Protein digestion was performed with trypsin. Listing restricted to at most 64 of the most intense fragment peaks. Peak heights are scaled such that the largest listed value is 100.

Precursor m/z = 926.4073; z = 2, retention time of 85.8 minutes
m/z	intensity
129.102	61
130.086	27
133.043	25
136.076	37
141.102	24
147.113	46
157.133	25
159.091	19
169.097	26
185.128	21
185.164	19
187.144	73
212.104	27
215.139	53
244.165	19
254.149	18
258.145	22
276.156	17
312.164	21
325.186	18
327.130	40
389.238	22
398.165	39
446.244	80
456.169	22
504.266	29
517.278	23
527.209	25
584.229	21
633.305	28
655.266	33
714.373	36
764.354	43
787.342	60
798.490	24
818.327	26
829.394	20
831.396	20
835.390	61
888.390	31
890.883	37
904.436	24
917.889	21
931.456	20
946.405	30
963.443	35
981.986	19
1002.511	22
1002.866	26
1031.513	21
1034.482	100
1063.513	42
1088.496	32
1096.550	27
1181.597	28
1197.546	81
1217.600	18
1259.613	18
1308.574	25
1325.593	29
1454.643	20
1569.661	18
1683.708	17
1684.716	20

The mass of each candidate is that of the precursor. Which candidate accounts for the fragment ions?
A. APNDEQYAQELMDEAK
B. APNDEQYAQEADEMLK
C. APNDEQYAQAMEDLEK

Choice C, APNDEQYAQAMEDLEK.

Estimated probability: 99%
Ions assigned: y9+ (1034.48), y10+ (1197.55), y7+ (835.39), y1-H2O+ (129.10), y1+ (147.11), y6+ (764.35), internal-PND (327.13), b4+ (398.17), y15++ (890.88), imm Y (136.08), y8+ (963.44), b6+ (655.27), y8-NH3+ (946.41), y4+ (504.27), y11+ (1325.59), y5+ (633.31), internal-PN (212.10), y1-NH3+ (130.09), b2+ (169.10), b7+ (818.33), b5+ (527.21), y11-NH3+ (1308.57), a2+ (141.10), y3+ (389.24), y2-H2O+ (258.15), internal-PNDE (456.17), internal-PNDEQ (584.23), parent-NH3++ (917.89), y12+ (1454.64), y14+ isotope (1684.72), y13+ (1569.66), y2+ (276.16), y14+ (1683.71)